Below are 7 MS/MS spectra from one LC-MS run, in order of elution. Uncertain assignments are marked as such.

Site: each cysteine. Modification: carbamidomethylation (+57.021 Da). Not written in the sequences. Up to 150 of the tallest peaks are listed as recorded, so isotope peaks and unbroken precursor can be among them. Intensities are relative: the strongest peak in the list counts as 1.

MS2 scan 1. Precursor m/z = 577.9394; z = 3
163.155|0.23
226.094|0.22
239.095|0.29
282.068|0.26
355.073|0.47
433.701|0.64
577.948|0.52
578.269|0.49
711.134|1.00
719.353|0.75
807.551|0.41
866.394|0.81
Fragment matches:
* 719.353 = y6
* 866.394 = b9
* 433.701 = b9^2+
Possible identities:
  AEHRGGSGNFAEDKEK (confidence 60%)

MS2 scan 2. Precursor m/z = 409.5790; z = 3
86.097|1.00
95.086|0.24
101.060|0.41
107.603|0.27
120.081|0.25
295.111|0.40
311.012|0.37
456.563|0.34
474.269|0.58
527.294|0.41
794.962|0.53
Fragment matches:
* 474.269 = y4
* 527.294 = b4
* 86.097 = Imm-L/I
Possible identities:
  ERLQIIVAER (confidence 60%)

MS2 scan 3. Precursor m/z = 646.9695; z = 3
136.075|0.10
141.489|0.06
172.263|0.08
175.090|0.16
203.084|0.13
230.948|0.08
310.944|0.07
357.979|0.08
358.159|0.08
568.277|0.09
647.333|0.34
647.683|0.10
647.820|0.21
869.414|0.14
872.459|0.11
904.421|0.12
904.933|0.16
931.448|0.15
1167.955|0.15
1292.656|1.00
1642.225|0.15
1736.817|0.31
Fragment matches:
* 931.448 = y7
* 1736.817 = y15
* 904.421 = y16^2+
* 203.084 = b2
* 175.090 = a2
* 136.075 = Imm-Y
Possible identities:
  MASGANYEAIDKNYTYK (confidence 30%)
  MASGANYEALDKNYTYK (confidence 30%)
The I/L forms fit the peaks equally well.

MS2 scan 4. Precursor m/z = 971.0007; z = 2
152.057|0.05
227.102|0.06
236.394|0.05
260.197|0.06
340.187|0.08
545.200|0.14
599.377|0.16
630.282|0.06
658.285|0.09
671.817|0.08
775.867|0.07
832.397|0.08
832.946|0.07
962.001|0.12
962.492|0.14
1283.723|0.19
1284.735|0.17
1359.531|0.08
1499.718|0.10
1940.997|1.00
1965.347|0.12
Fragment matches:
* 260.197 = y2
* 599.377 = y5
* 1283.723 = y11
* 545.200 = b4
* 658.285 = b5
* 671.817 = b11^2+
* 775.867 = b13-18^2+
* 832.397 = b14-18^2+
* 962.001 = parent-18^2+
* 1940.997 = parent
* 340.187 = int(LPE)
* 1284.735 = y11 isotope
Possible identities:
  EYDHIKDVNDLPELLK (confidence 90%)
Intensity explained: 76%; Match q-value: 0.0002; Order not shown by the fragments: E1-H4, K6-L11, P12-L14, L15-K16

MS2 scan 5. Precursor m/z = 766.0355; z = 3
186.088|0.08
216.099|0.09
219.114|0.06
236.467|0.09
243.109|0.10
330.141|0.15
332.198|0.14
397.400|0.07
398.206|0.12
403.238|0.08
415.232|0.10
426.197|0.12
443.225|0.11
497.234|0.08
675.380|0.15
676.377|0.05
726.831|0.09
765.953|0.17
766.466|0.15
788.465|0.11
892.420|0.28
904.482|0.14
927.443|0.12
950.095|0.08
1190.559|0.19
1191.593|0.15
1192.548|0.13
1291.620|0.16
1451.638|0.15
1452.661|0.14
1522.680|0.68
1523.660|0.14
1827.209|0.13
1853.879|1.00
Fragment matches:
* 675.380 = y6
* 788.465 = y7
* 1190.559 = y11
* 1291.620 = y12
* 1451.638 = y13
* 1522.680 = y14
* 1853.879 = y17
* 927.443 = y17^2+
* 216.099 = b3
* 330.141 = b4
* 443.225 = b5
* 426.197 = b5-17
* 497.234 = b6-17
* 415.232 = a5
* 186.088 = int(AN)
* 219.114 = int(AF)
* 243.109 = int(GAN)
* 332.198 = int(IAF)
* 403.238 = int(AFIA)
* 676.377 = y6 isotope
Possible identities:
  SGANIAFIACTGDDDIGDSIRK (confidence 90%)
Intensity explained: 67%; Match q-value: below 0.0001; Order not shown by the fragments: S1-A3, A6-I8, G12-D15, G17-K22

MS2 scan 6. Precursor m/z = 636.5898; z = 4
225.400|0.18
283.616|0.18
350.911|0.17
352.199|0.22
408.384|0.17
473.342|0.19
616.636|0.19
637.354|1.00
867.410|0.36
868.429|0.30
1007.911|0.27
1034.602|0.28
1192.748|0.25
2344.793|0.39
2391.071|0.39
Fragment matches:
* 1034.602 = y9
* 352.199 = b3
* 867.410 = b8
Possible identities:
  TLHLADSELSEEALIQALVEHPK (confidence 60%)

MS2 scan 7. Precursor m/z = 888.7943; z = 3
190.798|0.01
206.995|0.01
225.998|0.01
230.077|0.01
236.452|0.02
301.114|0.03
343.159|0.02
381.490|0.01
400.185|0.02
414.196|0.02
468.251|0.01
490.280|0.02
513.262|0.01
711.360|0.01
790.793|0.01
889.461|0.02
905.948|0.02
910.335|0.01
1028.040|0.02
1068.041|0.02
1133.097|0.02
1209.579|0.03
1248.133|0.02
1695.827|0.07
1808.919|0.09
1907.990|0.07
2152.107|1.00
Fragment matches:
* 490.280 = y4
* 1695.827 = y15
* 1808.919 = y16
* 1907.990 = y17
* 1028.040 = y18^2+
* 2152.107 = y19
* 1133.097 = y20^2+
* 400.185 = b4
* 513.262 = b5
* 1068.041 = y19-17^2+
* 230.077 = int(ND)
* 301.114 = int(AND)
* 343.159 = int(NDL)
* 414.196 = int(ANDL)
Possible identities:
  VANDLPFVLFGGMNVLESRDLAMR (confidence 90%)
Intensity explained: 88%; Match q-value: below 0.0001; Order not shown by the fragments: V1-D4, F10-D20, L21-R24

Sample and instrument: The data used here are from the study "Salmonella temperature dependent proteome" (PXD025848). Sample species: Salmonella enterica subsp. enterica serovar Typhimurium str. 14028S. The sample: strain: 14028s (NCTC 12023); genotype: wild type; material: whole cell lysate; treatment: growth temperature 20 °C; medium: LB medium. enzyme=trypsin. The mass spectrometer was Q Exactive.